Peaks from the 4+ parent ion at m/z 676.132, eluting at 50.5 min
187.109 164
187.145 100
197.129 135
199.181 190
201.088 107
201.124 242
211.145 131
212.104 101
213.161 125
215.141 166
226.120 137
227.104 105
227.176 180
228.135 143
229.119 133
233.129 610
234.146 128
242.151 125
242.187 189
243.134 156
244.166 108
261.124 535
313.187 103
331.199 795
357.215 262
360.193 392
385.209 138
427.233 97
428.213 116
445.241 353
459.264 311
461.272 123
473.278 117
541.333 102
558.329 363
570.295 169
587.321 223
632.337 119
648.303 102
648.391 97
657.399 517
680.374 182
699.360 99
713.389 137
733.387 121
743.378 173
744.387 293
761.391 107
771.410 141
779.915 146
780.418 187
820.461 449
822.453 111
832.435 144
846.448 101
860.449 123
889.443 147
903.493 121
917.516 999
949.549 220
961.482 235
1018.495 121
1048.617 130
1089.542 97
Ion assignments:
mz,ion
234.15,y2 +SK
331.20,y3 +P
445.24,y4 +N
558.33,y5 +L
657.40,y6 +V
820.46,y7 +Y
917.52,y8 +P
459.26,y8 2+
242.19,b2 +LK
357.22,b3 +D
541.33,b5 +IA
713.39,b7 +GD
860.45,b8 +F
744.39,b13 2+
779.92,b14 2+ +A
313.19,y3-H2O
427.23,y4-H2O
428.21,y4-NH3
771.41,b14-NH3 2+
199.18,internal LI-CO
201.09,internal EA
201.12,internal DI-CO
211.15,internal IP
212.10,internal NP
213.16,internal VL
215.14,internal LE-CO
227.18,internal LI
228.14,internal LN
229.12,internal DI
233.13,internal PY-CO
242.15,internal QL
243.13,internal LE
261.12,internal PY
360.19,internal PYV
473.28,internal IPYV
587.32,internal PYVLN
780.42,b14 2+ isotope
ID: LKDIAGDFKEQLEALIPYVLNPSK [99%]
Mods: none
Molecular formula: C125H201N29O37
Calculated monoisotopic mass: 2700.4738 Da
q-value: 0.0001
Source protein: Atlastin GTPase 3 (ATL3, H0V1M8)
Species: Cavia porcellus
Precursor neutral mass: 2700.499 Da
Order taken from the database: L1-K2, I4-A5, G6-D7, K9-E13, S23-K24

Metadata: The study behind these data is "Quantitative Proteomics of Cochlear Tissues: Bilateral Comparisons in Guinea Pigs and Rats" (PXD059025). Organisms in this study: Rattus norvegicus and Cavia porcellus. Recorded for this sample: run type: fraction series; material: cochlea (whole tissue); health: healthy; extract: SDS-PAGE in-gel trypsin digest; fraction: gel slice 4. The protein sample was treated with trypsin for digestion. MS2 spectra: HCD, acquired on Q Exactive.